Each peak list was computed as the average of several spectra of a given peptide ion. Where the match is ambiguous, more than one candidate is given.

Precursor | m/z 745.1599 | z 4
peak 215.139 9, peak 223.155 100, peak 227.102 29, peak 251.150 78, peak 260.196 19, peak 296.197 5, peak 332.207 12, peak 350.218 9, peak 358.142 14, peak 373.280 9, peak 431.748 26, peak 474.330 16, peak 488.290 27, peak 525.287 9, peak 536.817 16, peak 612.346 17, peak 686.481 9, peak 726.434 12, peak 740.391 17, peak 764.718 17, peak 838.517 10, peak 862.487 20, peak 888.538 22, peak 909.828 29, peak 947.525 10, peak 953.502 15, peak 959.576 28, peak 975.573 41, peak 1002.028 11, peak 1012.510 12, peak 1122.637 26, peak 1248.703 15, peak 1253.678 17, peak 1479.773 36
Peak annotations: internal TL at 215.139, a2 at 223.155, internal PE at 227.102, b2 at 251.150, y2 at 260.196, b3-H2O at 332.207, b3 at 350.218, internal PEM at 358.142, y3 at 373.280, b8++ at 431.748, y4 at 474.330, b9++ at 488.290, b10++ at 536.817, y6 at 686.481, y13++ at 740.391, b22+++ at 764.718, b8 at 862.487, y8 at 888.538, y26+++ at 909.828, y27+++ at 947.525, y18++ at 953.502, y9 at 959.576, b9 at 975.573, y19++ at 1002.028, y10 at 1122.637, y11 at 1253.678, y13 at 1479.773
Peptide candidates: {"HIVALRGDLPPGSGKPEMYASDLVTLLK": "99%"}
Theoretical neutral mass: 2976.6107 Da
Explained intensity: 89%
Bond coverage: 15 of 27
Protein's organism: Escherichia coli

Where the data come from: The sample was obtained from Escherichia coli. MS/MS fragmentation: HCD.